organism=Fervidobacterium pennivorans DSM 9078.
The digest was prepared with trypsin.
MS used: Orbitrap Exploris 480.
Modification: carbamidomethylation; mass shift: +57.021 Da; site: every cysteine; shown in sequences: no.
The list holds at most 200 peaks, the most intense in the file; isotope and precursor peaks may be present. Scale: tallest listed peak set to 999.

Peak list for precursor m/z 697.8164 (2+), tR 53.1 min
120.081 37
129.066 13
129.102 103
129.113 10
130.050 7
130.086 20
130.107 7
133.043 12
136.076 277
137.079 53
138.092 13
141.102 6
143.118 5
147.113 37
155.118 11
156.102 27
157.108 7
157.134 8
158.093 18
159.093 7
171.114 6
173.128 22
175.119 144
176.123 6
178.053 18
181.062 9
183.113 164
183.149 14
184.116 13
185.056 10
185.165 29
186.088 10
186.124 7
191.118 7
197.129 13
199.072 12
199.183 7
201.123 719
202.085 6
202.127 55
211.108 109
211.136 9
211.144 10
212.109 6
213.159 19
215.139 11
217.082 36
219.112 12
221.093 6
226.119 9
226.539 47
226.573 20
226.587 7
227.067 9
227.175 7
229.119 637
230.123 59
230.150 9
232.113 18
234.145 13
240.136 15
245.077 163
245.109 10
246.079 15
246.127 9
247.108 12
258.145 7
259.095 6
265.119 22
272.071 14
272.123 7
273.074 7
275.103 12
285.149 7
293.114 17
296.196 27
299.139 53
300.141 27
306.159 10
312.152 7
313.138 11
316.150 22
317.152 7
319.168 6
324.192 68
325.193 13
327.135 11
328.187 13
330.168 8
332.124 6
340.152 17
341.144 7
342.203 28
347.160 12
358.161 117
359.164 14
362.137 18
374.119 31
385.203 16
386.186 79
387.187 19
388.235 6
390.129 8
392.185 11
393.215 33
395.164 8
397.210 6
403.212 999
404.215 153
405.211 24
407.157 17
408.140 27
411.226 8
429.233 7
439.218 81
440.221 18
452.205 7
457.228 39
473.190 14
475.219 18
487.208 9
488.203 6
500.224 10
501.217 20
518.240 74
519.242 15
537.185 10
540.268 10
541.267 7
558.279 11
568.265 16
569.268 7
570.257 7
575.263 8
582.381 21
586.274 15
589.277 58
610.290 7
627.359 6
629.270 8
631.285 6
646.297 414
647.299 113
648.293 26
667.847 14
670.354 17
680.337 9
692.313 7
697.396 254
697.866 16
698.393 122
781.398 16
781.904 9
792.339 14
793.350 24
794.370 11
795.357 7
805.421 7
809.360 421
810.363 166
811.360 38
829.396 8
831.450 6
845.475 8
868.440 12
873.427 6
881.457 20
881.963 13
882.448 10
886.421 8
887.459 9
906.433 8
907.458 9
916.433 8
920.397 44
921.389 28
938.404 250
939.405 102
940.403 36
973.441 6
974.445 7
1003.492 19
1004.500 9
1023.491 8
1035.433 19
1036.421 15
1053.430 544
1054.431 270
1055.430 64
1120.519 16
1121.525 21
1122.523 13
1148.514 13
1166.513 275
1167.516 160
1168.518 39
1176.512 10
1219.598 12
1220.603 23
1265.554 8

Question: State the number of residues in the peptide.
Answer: Residues: 12.

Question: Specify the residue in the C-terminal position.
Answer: Arginine (R)

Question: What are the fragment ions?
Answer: int. GA at 129.07 | immonium R at 129.11 | immonium Y at 136.08 | immonium Y iso1 at 137.08 | y1-H2O at 157.11 | y1-NH3 at 158.09 | y1 at 175.12 | y1 iso1 at 176.12 | int. VI-CO at 185.17 | a2 at 201.12 | a2 iso1 at 202.13 | b2-H2O at 211.11 | b2-H2O iso1 at 212.11 | int. VI at 213.16 | int. DE-CO at 217.08 | int. YG at 221.09 | int. DE-H2O at 227.07 | b2 at 229.12 | b2 iso1 at 230.12 | int. DE at 245.08 | int. DE iso1 at 246.08 | int. EY-CO at 265.12 | int. EY-H2O at 275.10 | int. EY at 293.11 | y2 at 306.16 | b3-H2O at 324.19 | b3-H2O iso1 at 325.19 | int. VID at 328.19 | int. IDE-H2O at 340.15 | int. GADP at 341.14 | b3 at 342.20 | int. IDE at 358.16 | int. IDE iso1 at 359.16 | y3-H2O at 385.20 | y3-NH3 at 386.19 | y3-NH3 iso1 at 387.19 | int. DEY-H2O at 390.13 | y3 at 403.21 | y3 iso1 at 404.22 | int. YGAD at 407.16 | int. DEY at 408.14 | a4 at 429.23 | b4-H2O at 439.22 | b4-H2O iso1 at 440.22 | b4 at 457.23 | y4-H2O at 500.22 | y4-NH3 at 501.22 | y4 at 518.24 | y4 iso1 at 519.24 | a5 at 558.28 | b5-H2O at 568.27 | b5-H2O iso1 at 569.27 | b5 at 586.27 | y5 at 589.28 | y6-NH3 at 629.27 | y6 at 646.30 | y6 iso1 at 647.30 | y7-NH3 at 792.34 | y7 at 809.36 | y7 iso1 at 810.36 | y7 iso2 at 811.36 | y8-H2O at 920.40 | y8 at 938.40 | y8 iso1 at 939.41 | y8 iso2 at 940.40 | y9 at 1053.43 | y9 iso1 at 1054.43 | y9 iso2 at 1055.43 | y10-H2O at 1148.51 | y10 at 1166.51 | y10 iso1 at 1167.52 | y10 iso2 at 1168.52

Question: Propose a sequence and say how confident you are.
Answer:
1. EVIDEYGADPMR - 99%

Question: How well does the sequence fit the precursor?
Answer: The calculated m/z equals 697.8165; accordingly, the error equals -0.1 ppm.

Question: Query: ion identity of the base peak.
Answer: Ion y3 is the peak at m/z 403.212: the last 3 residues (PMR), charge 1+.

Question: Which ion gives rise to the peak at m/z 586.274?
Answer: The signal at m/z 586.274 corresponds to b5, namely the first 5 residues (EVIDE), charge 1+.

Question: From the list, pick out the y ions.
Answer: y1, y2, y3, y4, y5, y6, y7, y8, y9 and y10.